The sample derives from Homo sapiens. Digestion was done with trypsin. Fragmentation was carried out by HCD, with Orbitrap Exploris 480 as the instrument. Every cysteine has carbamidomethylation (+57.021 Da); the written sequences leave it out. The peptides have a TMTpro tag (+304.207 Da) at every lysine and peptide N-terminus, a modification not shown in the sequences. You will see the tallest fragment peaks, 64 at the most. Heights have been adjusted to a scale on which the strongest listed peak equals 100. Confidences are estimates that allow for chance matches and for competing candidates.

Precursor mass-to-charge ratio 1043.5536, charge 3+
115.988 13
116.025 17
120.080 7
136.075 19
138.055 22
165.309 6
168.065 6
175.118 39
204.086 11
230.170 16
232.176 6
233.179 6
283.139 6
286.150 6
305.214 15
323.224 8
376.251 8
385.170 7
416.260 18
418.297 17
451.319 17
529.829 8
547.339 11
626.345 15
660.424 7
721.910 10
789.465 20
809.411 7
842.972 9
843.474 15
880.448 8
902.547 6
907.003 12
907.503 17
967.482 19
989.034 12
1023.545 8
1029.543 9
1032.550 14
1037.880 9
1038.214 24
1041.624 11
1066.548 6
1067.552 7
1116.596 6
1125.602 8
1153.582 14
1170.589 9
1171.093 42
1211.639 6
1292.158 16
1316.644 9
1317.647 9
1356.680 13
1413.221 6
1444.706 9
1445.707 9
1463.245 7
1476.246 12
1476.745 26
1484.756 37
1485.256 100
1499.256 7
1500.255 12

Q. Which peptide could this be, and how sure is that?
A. LELELRPTGEIEQYSVSATYELQR (very high, 99%)

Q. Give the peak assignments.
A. 136.075 [Imm-Y], 175.118 [y1], 286.150 [y2-17], 305.214 [tag ion], 385.170 [int PTGE], 416.260 [y3], 418.297 [b1], 529.829 [b6^2+], 547.339 [b2], 660.424 [b3], 721.910 [b10^2+], 789.465 [b4], 809.411 [y6], 842.972 [b12^2+], 843.474 [b12^2+ isotope], 880.448 [y7], 902.547 [b5], 907.003 [b13^2+], 907.503 [b13^2+ isotope], 967.482 [y8], 1023.545 [b15-17^2+], 1037.880 [parent-17^3+], 1038.214 [parent-17^3+ isotope], 1041.624 [b6-17], 1066.548 [y9], 1067.552 [y9 isotope], 1116.596 [b17-17^2+], 1153.582 [y10], 1170.589 [y20^2+], 1316.644 [y11], 1317.647 [y11 isotope], 1444.706 [y12], 1445.707 [y12 isotope]

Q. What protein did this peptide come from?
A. Apolipoprotein B-100 (APOB, P04114), residues 1001 to 1024.

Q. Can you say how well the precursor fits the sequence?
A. +0.9 ppm, based on a calculated m/z of 1043.5527.

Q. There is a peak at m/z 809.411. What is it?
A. m/z 809.411, ion y6, the last 6 residues (TYELQR), charge 1+.